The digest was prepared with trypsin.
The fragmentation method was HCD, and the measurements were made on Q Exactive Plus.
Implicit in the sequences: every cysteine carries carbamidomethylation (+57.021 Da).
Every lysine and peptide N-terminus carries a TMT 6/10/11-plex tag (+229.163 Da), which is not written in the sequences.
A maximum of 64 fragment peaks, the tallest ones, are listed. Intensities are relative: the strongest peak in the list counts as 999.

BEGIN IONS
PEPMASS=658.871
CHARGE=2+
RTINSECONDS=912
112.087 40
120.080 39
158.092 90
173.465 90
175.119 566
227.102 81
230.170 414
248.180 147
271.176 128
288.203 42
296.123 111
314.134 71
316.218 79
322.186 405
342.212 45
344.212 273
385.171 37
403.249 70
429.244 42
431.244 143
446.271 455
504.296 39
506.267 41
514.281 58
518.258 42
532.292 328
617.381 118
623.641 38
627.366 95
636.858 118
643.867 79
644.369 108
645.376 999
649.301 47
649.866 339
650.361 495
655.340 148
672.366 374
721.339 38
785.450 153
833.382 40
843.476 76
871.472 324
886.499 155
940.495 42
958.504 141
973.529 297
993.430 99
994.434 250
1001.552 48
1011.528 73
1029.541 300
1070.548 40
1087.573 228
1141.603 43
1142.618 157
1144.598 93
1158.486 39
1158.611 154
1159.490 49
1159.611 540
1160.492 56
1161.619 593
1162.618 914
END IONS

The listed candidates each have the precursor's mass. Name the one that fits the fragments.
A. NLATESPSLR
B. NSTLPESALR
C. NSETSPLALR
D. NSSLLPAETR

B, sequence NSTLPESALR.

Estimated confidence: 99%
Explained peaks: [(645.376, "b4"), (175.119, "y1"), (650.361, "precursor-NH3(2+)"), (446.271, "y4"), (230.170, "tag ion"), (672.366, "y6"), (649.866, "precursor-H2O(2+)"), (532.292, "b3"), (871.472, "b6"), (1029.541, "b8"), (973.529, "y9"), (344.212, "b1"), (1142.618, "b9"), (886.499, "y8"), (785.450, "y7"), (655.340, "y6-NH3"), (431.244, "b2"), (958.504, "b7"), (271.176, "y2-NH3"), (617.381, "a4"), (296.123, "int(PES-H2O)"), (627.366, "b4-H2O"), (158.092, "y1-NH3"), (227.102, "int(PE)"), (316.218, "a1"), (843.476, "a6"), (1011.528, "b8-H2O"), (314.134, "int(PES)"), (403.249, "a2"), (514.281, "b3-H2O"), (342.212, "y3-NH3"), (429.244, "y4-NH3"), (940.495, "b7-H2O"), (288.203, "y2"), (112.087, "immonium R-NH3"), (504.296, "a3"), (385.171, "int(PESA)")]